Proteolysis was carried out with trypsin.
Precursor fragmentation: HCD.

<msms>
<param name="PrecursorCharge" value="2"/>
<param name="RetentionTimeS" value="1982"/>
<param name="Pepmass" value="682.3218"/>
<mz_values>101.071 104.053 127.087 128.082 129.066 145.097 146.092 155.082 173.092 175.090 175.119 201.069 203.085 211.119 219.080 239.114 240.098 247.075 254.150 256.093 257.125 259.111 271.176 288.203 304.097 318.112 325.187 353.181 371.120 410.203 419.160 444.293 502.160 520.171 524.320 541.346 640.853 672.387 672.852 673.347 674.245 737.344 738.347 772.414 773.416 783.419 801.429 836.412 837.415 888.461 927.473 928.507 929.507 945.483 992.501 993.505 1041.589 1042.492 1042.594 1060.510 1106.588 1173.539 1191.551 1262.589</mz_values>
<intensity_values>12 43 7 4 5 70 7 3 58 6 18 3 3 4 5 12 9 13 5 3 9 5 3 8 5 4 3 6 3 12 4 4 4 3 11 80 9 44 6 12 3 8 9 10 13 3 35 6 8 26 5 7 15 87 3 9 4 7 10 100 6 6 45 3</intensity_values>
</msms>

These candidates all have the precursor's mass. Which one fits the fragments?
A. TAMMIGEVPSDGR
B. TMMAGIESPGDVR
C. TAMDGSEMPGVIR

C, that is, TAMDGSEMPGVIR.

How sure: firm, 99%
Annotated peaks:
M immonium	104.053
a2	145.097
b2-18	155.082
b2	173.092
int. AM-28	175.090
y1	175.119
int. AM	203.085
int. MD-28	219.080
int. MD	247.075
int. PGV	254.150
y2-17	271.176
y2	288.203
int. MDG	304.097
int. AMD	318.112
b4	419.160
y4	444.293
y5-17	524.320
y5	541.346
y6	672.387
b7-18	674.245
y7-18	783.419
y7	801.429
y8	888.461
y9-18	927.473
y9	945.483
y10-18	1042.492
y10	1060.510
y11-18	1173.539
y11	1191.551
y12	1262.589